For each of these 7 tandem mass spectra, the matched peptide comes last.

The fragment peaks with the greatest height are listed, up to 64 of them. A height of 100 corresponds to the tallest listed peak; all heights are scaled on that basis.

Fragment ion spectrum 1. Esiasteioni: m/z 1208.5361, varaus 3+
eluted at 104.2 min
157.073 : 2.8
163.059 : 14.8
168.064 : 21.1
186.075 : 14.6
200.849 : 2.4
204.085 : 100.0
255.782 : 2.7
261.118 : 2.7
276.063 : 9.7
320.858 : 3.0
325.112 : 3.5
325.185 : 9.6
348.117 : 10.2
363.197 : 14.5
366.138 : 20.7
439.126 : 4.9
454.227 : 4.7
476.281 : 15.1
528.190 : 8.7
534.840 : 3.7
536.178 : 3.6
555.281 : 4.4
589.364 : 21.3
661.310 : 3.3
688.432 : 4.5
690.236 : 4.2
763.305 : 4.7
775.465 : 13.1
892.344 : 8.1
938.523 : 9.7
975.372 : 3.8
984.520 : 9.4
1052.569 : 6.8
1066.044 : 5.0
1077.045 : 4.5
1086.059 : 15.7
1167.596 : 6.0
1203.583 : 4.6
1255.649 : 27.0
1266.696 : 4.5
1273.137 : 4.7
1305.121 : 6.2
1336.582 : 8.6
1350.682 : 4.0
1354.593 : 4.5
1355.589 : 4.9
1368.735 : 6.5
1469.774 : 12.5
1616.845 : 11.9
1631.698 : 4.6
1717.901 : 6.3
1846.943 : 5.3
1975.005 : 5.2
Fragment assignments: 363.197 is y3 +STR, 476.281 is y4 +L, 589.364 is y5 +I, 688.432 is y6 +V, 775.465 is y7 +S, 938.523 is y8 +Y, 1052.569 is y9 +N, 1266.696 is y11 +TI, 984.520 is y17^2, 1066.044 is y18^2 +Y, 276.063 is b2 +DC[Carbamidomethyl], 439.126 is b3 +Y, 536.178 is b4 +P, 763.305 is b6 +VQ, 892.344 is b7 +E, 1354.593 is b11, 1631.698 is b13 +NY, 1336.582 is b11-H2O, 168.064 is ox HexNAc-2H2O, 186.075 is ox HexNAc-H2O, 204.085 is ox HexNAc, 366.138 is ox HexHexNAc, 528.190 is ox Hex2HexNAc, 1203.583 is Y0^2, 1305.121 is Y1^2, 325.185 is internal-PVQ, 454.227 is internal-PVQE, 1355.589 is b11 isotope
Likeliest peptide: DC[Carbamidomethyl]YPVQETFTIN[Glycan:HexNAc2Hex5]YSVILSTR with an M+1 precursor - 0.90
Molecular formula: C153H240N28O70S | Calculated mass: 3621.5802 Da | Intensity explained: 67% | Bonds covered: 13 of 19 | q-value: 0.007

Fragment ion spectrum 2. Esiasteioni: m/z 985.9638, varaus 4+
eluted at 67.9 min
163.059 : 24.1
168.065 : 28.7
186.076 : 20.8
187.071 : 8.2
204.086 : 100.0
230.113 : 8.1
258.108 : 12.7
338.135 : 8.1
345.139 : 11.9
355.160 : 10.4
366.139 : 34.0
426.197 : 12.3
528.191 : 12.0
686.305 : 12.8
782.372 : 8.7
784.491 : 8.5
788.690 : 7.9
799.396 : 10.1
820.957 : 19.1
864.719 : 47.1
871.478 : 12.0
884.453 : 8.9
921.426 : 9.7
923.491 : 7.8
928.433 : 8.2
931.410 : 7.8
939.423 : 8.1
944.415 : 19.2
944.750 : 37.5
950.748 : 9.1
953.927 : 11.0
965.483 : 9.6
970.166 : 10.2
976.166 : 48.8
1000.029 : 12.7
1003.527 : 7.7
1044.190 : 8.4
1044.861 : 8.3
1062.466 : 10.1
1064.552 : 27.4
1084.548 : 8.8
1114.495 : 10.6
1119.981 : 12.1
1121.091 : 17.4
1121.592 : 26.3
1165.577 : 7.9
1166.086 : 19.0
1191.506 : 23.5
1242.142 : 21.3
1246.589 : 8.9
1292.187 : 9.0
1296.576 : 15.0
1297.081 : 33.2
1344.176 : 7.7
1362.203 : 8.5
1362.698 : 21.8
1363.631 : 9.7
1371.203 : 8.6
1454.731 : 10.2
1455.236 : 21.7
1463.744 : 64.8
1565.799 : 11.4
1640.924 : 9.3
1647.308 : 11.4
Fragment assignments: 784.491 is y7, 187.071 is b2 +AD, 345.139 is b4 +GT, 686.305 is b7 +VNQ, 799.396 is b8 +I, 928.433 is b9 +E, 1114.495 is b11 +GE, 426.197 is b5-H2O, 782.372 is b8-NH3, 1166.086 is b23-H2O^2, 168.065 is ox HexNAc-2H2O, 186.076 is ox HexNAc-H2O, 204.086 is ox HexNAc, 366.139 is ox HexHexNAc, 528.191 is ox Hex2HexNAc, 976.166 is Y1^3, 1362.203 is Y0^2, 1463.744 is Y1^2, 258.108 is internal-GEA, 1362.698 is Y0^2 isotope
Likeliest peptide: ADGTVNQIEGEATPVN[Glycan:HexNAc2Hex5]LTEPAKLEVK with an M+1 precursor - 0.90
Molecular formula: C163H271N33O78 | Calculated mass: 3938.8254 Da | Intensity explained: 43% | Bonds covered: 7 of 25 | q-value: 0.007

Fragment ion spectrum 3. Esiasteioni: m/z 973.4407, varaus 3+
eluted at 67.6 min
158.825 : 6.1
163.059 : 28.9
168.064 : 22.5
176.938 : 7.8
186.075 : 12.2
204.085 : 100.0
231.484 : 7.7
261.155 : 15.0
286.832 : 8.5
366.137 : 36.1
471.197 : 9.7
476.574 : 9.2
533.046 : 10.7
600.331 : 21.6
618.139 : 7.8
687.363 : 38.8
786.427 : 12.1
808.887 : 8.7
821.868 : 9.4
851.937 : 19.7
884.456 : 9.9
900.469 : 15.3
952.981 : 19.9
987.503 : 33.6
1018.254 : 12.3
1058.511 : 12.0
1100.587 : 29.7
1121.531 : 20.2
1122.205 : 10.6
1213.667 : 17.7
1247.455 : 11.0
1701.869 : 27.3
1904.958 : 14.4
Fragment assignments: 261.155 is y3 +GGK, 600.331 is y6 +PEL, 687.363 is y7 +S, 786.427 is y8 +V, 900.469 is y9 +N, 987.503 is y10 +S, 1100.587 is y11 +L, 1213.667 is y12 +L, 471.197 is b4-H2O, 168.064 is ox HexNAc-2H2O, 186.075 is ox HexNAc-H2O, 204.085 is ox HexNAc, 366.137 is ox HexHexNAc, 952.981 is Y1^2, 1701.869 is Y0, 1904.958 is Y1
Likeliest peptide: NC[Carbamidomethyl]TLLLSNVSPELGGK and an N-glycan of composition HexNAc2Hex5 (+1216.423 Da), position not fixed by the fragments - 0.90

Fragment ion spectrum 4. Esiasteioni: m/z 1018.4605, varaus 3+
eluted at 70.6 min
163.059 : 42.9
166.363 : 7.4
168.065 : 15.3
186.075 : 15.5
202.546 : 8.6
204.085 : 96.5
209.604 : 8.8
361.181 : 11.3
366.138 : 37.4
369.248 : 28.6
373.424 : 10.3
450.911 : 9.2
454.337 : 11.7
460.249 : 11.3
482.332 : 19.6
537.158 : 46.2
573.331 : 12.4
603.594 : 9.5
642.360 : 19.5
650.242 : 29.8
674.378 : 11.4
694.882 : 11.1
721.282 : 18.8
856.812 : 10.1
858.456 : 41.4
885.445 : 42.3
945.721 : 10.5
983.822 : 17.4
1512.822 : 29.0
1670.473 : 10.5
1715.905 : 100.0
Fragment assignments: 361.181 is y3 +EGR, 460.249 is y4 +V, 573.331 is y5 +L, 674.378 is y6 +T, 168.065 is ox HexNAc-2H2O, 186.075 is ox HexNAc-H2O, 204.085 is ox HexNAc, 366.138 is ox HexHexNAc, 858.456 is Y1^2, 1512.822 is Y0, 1715.905 is Y1
Likeliest peptide: VDGQLVN[Glycan:HexNAc2Hex7]LTLVEGR - 0.90
Molecular formula: C123H209N21O67 | Calculated mass: 3052.3593 Da | Intensity explained: 51% | Bonds covered: 4 of 13 | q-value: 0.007

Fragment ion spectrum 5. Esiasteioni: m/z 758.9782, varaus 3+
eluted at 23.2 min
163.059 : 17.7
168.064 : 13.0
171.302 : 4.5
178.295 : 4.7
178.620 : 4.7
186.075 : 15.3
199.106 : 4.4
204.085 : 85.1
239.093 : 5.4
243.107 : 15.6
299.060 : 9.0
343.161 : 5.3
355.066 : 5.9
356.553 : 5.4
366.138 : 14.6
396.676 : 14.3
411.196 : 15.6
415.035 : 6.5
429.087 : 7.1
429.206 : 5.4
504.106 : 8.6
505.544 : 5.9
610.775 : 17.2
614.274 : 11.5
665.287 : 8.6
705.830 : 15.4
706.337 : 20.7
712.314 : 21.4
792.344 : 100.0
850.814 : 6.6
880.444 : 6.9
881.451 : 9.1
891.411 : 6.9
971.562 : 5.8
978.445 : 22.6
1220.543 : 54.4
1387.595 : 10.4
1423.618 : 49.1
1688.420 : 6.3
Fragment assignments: 792.344 is y6, 396.676 is y6^2, 891.411 is y7 +V, 978.445 is y8 +S, 243.107 is b2 +NQ, 429.206 is b4 +SV, 411.196 is b4-H2O, 168.064 is ox HexNAc-2H2O, 186.075 is ox HexNAc-H2O, 204.085 is ox HexNAc, 366.138 is ox HexHexNAc, 610.775 is Y0^2, 712.314 is Y1^2, 1220.543 is Y0, 1423.618 is Y1
Likeliest peptide: N[Glycan:HexNAc2Hex4]QSVPLSC[Carbamidomethyl]C[Carbamidomethyl]R - 0.90
Molecular formula: C87H147N19O47S2 | Calculated mass: 2273.9138 Da | Intensity explained: 70% | Bonds covered: 3 of 9 | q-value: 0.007

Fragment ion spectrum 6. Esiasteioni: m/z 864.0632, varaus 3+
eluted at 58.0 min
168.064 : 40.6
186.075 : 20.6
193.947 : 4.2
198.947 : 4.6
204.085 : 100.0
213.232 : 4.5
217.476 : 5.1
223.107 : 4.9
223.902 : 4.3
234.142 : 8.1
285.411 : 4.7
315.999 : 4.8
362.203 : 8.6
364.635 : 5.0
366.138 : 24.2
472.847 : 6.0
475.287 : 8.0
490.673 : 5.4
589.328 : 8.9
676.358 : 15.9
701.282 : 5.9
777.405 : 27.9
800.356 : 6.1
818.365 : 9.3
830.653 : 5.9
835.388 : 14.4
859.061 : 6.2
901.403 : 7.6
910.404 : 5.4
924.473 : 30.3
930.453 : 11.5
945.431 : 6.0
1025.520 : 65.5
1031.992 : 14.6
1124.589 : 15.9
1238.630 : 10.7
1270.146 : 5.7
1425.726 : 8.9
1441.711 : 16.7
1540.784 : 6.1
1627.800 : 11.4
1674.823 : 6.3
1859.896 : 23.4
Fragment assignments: 234.142 is y2 +SK, 362.203 is y3 +Q, 475.287 is y4 +I, 589.328 is y5 +N, 676.358 is y6 +S, 777.405 is y7 +T, 924.473 is y8 +F, 1025.520 is y9 +T, 1124.589 is y10 +V, 1238.630 is y11 +N, 1674.823 is y15, 835.388 is b8, 818.365 is b8-NH3, 168.064 is ox HexNAc-2H2O, 186.075 is ox HexNAc-H2O, 204.085 is ox HexNAc, 366.138 is ox HexHexNAc, 930.453 is Y0^2, 1031.992 is Y1^2, 1859.896 is Y0
Likeliest peptide: GQSYSVN[Glycan:HexNAc2Hex2]VTFTSNIQSK - 0.90
Molecular formula: C108H172N24O49 | Calculated mass: 2589.1705 Da | Intensity explained: 76% | Bonds covered: 11 of 16 | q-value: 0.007

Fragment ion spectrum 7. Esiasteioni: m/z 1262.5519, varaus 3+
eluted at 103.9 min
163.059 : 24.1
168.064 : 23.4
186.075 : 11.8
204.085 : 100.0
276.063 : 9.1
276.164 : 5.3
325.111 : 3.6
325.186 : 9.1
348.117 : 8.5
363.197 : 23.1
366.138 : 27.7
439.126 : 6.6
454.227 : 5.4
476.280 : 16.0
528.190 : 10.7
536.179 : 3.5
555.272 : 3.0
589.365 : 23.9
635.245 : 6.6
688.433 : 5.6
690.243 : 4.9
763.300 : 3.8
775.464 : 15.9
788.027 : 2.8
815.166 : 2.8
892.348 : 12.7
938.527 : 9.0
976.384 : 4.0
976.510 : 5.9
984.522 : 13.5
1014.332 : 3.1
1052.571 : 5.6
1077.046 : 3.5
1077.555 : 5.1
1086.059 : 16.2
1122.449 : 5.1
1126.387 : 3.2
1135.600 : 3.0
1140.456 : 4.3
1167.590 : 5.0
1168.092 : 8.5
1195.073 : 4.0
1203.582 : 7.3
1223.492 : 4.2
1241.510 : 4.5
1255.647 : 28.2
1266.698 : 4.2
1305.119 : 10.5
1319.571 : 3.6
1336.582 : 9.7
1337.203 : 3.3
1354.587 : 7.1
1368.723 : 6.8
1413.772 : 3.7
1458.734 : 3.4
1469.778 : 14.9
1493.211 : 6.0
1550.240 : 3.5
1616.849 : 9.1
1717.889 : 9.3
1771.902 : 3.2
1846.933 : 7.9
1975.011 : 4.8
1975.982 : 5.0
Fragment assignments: 276.164 is y2 +TR, 363.197 is y3 +S, 476.280 is y4 +L, 589.365 is y5 +I, 688.433 is y6 +V, 775.464 is y7 +S, 938.527 is y8 +Y, 1052.571 is y9 +N, 1266.698 is y11 +TI, 1413.772 is y12 +F, 1771.902 is y15 +QET, 984.522 is y17^2 +PV, 276.063 is b2 +DC[Carbamidomethyl], 439.126 is b3 +Y, 536.179 is b4 +P, 635.245 is b5 +V, 763.300 is b6 +Q, 892.348 is b7 +E, 1140.456 is b9 +TF, 1241.510 is b10 +T, 1354.587 is b11 +I, 1122.449 is b9-H2O, 1223.492 is b10-H2O, 1336.582 is b11-H2O, 168.064 is ox HexNAc-2H2O, 186.075 is ox HexNAc-H2O, 204.085 is ox HexNAc, 366.138 is ox HexHexNAc, 528.190 is ox Hex2HexNAc, 1203.582 is Y0^2, 1305.119 is Y1^2, 325.186 is internal-PVQ, 454.227 is internal-PVQE, 555.272 is internal-PVQET
Likeliest peptide: DC[Carbamidomethyl]YPVQETFTIN[Glycan:HexNAc2Hex6]YSVILSTR with an M+1 precursor - 0.90
Molecular formula: C159H250N28O75S | Calculated mass: 3783.6330 Da | Intensity explained: 66% | Bonds covered: 17 of 19 | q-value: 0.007

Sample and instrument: Source species: Homo sapiens. Proteins were proteolysed with trypsin. Instrument: Orbitrap Fusion Lumos (fragmentation by HCD).